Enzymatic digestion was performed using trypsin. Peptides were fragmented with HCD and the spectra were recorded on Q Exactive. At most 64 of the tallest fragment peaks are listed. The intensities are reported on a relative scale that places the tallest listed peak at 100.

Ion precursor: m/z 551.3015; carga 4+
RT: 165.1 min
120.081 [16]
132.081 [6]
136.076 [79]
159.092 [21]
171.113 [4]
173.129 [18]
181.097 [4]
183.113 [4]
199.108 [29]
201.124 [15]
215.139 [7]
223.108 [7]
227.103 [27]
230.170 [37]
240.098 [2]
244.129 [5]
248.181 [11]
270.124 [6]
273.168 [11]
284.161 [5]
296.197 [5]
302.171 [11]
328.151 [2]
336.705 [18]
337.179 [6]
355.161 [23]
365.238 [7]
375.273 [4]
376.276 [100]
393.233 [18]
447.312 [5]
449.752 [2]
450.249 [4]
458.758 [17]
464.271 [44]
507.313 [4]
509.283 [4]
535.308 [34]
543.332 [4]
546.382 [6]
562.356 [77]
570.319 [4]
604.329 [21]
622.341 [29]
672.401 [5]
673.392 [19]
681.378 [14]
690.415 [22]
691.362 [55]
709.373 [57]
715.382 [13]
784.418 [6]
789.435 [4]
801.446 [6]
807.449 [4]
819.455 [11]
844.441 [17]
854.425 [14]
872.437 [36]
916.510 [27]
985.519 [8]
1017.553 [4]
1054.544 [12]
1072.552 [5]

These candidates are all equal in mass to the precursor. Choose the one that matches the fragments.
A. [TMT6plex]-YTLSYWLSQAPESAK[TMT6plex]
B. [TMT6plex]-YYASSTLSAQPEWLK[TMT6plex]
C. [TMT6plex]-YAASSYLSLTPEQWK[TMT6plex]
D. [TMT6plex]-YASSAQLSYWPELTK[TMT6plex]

Choice C ([TMT6plex]-YAASSYLSLTPEQWK[TMT6plex]). The number of matched b and y ions is 3 for A, 2 for B, 16 for C and 4 for D.

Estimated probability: 99%
Ions assigned:
136.076 → imm Y
159.092 → imm W
171.113 → internal TP-CO
173.129 → internal LS-CO
181.097 → internal TP-H2O
183.113 → internal LS-H2O
199.108 → internal TP
201.124 → internal LS
215.139 → internal LT
227.103 → internal PE
230.170 → cleaved tag
273.168 → y2-NH3++
284.161 → internal SLT-H2O
302.171 → internal SLT
328.151 → internal TPE
355.161 → internal PEQ
365.238 → a1+
376.276 → y1+
393.233 → b1+
449.752 → y5-H2O++
450.249 → y5-NH3++
458.758 → y5++
464.271 → b2+
507.313 → a3+
509.283 → y6++
535.308 → b3+
562.356 → y2+
604.329 → b4-H2O+
622.341 → b4+
672.401 → y3-H2O+
673.392 → y3-NH3+
681.378 → a5+
690.415 → y3+
691.362 → b5-H2O+
709.373 → b5+
801.446 → y4-H2O+
819.455 → y4+
844.441 → a6+
854.425 → b6-H2O+
872.437 → b6+
916.510 → y5+
985.519 → b7+
1017.553 → y6+
1054.544 → b8-H2O+
1072.552 → b8+